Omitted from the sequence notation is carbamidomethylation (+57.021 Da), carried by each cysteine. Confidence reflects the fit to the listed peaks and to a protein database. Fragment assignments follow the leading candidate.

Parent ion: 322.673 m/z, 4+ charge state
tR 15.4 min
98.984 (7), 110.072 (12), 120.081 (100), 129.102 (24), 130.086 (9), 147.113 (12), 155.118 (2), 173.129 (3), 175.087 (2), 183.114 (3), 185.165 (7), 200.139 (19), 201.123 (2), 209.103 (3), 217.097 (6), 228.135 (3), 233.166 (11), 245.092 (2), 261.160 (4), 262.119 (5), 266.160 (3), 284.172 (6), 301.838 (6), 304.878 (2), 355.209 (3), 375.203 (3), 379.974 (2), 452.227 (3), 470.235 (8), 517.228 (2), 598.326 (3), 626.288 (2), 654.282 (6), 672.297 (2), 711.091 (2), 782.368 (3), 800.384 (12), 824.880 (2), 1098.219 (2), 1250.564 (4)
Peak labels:
| m/z | ion |
|---|---|
| 110.072 | imm. H |
| 120.081 | imm. F |
| 129.102 | y1-H2O |
| 130.086 | y1-NH3 |
| 147.113 | y1 |
| 173.129 | internal-IS-CO |
| 183.114 | internal-IS-H2O |
| 200.139 | internal-NI-CO |
| 201.123 | internal-IS |
| 209.103 | internal-AH |
| 228.135 | internal-NI |
| 233.166 | a2 |
| 261.160 | b2 |
| 262.119 | internal-FN |
| 266.160 | y2-H2O |
| 284.172 | y2 |
| 355.209 | y3 |
| 375.203 | b3 |
| 452.227 | y4-H2O |
| 470.235 | y4 |
| 598.326 | y5 |
| 800.384 | y7 |
Proposed peptides:
  LFNISDKDAHK (very high)
Modified residues: none
Elemental formula: C57H90N16O18
Theoretical neutral mass: 1286.6619 Da
Explained intensity: 81%
Backbone bonds with an ion: 8 of 10
Protein's organism: Sordaria macrospora
Observed mass: 1286.663 Da
Order taken from the database: L1-F2, S5-D6

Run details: The origin of the sample is Sordaria macrospora. The protease used was trypsin.